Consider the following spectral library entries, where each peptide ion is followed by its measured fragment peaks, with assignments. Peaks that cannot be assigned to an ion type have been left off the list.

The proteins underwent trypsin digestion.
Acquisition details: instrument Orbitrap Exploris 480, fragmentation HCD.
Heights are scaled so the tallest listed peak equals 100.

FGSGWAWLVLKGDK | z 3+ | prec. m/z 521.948
120.081,100 <Imm-F>
129.102,8 <y1-H2O>
159.092,38 <Imm-W>
177.102,12 <a2>
187.087,6 <b2-H2O>
205.097,16 <b2>
244.108,5 <int GW>
258.123,5 <int WA>
319.161,10 <y3>
331.140,6 <b4-H2O>
447.256,9 <y4>
515.308,4 <y9++>
560.340,16 <y5>
636.858,5 <y11++>
659.409,19 <y6>
680.374,5 <y12++>
680.875,5 <y12++ M+1>
708.886,10 <y13++>
772.493,22 <y7>
958.572,19 <y8>
1029.609,14 <y9>
How sure: 99%